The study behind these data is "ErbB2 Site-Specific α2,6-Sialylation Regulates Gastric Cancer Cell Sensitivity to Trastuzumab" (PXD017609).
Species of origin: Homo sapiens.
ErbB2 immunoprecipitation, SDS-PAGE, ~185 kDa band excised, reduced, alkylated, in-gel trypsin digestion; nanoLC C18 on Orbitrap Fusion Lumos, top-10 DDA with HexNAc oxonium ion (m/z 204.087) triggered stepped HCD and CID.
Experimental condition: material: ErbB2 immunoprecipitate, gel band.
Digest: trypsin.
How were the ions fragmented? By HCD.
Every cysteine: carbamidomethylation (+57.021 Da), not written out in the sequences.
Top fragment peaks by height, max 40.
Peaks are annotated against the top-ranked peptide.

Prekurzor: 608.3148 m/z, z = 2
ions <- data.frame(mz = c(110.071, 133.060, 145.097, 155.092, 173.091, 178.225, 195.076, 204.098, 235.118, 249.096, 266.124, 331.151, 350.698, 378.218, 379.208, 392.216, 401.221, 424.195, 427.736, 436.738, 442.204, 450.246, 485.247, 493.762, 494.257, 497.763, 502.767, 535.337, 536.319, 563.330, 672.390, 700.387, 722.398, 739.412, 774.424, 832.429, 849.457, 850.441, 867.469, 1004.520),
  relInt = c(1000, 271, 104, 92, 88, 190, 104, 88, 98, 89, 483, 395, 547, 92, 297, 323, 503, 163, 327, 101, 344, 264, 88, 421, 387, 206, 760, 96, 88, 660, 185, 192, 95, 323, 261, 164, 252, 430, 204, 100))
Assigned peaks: [(133.060, "y1 +N"), (204.098, "y2 +A"), (442.204, "y4 +HT"), (739.412, "y7 +ALL"), (867.469, "y8 +Q"), (1004.520, "y9 +H"), (502.767, "y9++"), (774.424, "b7"), (424.195, "y4-H2O"), (849.457, "y8-H2O"), (850.441, "y8-NH3"), (493.762, "y9-H2O++"), (494.257, "y9-NH3++"), (195.076, "b2-NH3"), (331.151, "b3-H2O"), (497.763, "b9-H2O++"), (145.097, "internal TA-CO"), (173.091, "internal TA"), (235.118, "internal PH"), (266.124, "internal HQ"), (450.246, "internal HQAL"), (110.071, "immonium H")]
Likeliest peptide: NPHQALLHTAN
Match confidence: confident
Mods: none
Calculated mass: 1214.6156 Da
Precursor mass error: -0.5 ppm
Share of listed intensity explained: 62%
Protein: Receptor tyrosine-protein kinase erbB-2 (ERBB2, P04626)
Species: Homo sapiens